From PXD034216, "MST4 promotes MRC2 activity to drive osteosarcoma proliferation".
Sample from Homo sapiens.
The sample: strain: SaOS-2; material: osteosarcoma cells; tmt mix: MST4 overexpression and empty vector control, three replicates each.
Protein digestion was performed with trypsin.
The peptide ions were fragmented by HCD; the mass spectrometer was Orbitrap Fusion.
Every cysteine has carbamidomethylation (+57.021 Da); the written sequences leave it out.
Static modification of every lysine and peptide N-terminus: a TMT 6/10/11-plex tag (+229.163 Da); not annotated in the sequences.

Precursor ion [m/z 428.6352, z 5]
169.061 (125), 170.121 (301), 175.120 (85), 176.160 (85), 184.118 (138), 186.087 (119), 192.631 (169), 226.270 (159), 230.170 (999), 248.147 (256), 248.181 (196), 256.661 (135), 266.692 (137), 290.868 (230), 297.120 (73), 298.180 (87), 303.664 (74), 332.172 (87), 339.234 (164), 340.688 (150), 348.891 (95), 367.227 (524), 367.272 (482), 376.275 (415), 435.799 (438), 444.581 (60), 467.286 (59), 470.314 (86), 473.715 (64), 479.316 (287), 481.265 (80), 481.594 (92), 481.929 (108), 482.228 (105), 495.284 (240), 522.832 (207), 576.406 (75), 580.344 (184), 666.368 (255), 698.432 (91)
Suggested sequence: HQQGQGDDSSHKK (firm)
Modifications: only the fixed ones
Chemical formula: C81[13C]12H150N25[15N]3O29
Calculated monoisotopic mass: 2138.1437 Da
Precursor mass error: -1.9 ppm
Matched intensity: 72%
Bonds covered: 10 of 12
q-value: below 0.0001
Protein's organism: Homo sapiens
Fragment assignments:
y1	376.275
y2²⁺	367.272
y3²⁺	435.799
y3³⁺	290.868
y4²⁺	479.316
y5²⁺	522.832
y5³⁺	348.891
y6²⁺	580.344
y8²⁺	666.368
y8³⁺	444.581
b1	367.227
b1²⁺	184.118
b2	495.284
b2²⁺	248.147
b4²⁺	340.688
y4-H2O²⁺	470.314
b3-NH3²⁺	303.664
b4-NH3²⁺	332.172
b7-NH3²⁺	482.228
a1	339.234
QG internal	186.087
tag ion	230.170